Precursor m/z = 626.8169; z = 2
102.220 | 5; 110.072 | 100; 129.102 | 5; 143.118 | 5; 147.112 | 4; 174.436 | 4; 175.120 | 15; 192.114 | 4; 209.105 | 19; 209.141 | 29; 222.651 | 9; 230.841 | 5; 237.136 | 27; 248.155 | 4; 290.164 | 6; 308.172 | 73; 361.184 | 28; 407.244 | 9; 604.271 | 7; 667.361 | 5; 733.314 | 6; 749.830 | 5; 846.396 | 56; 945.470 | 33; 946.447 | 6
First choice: VAHVIEQDGER (prob. 99%)
Chemical formula: C52H85N17O19
Calculated monoisotopic mass: 1251.6208 Da
Mass error: -1.2 ppm
Explained intensity: 88%
Bonds covered: 6 of 10
Protein: Peptide transporter PTR2 (SMACR_07567, A0A8S8ZVS7)
Location: 222-232
Measured neutral mass: 1251.619 Da
Order taken from the database: V1-H3, Q7-D8, G9-E10
Interpreted peaks: 110.072 H immonium | 143.118 a2 | 175.120 y1 | 209.105 int(AH) | 209.141 int(HV-CO) | 237.136 int(HV) | 290.164 b3-H2O | 308.172 b3 | 361.184 y3 | 407.244 b4 | 604.271 y5 | 733.314 y6 | 846.396 y7 | 945.470 y8

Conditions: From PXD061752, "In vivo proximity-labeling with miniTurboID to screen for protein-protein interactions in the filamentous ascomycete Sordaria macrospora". This sample is of Sordaria macrospora origin. Sample details: material: mycelium, biotin affinity-enriched proteins; medium: Biomalt maize medium. The digest was prepared with trypsin. Instrument = Q Exactive HF. Fragment m/z values are singly charged equivalents where a charge could be assigned, and as recorded otherwise.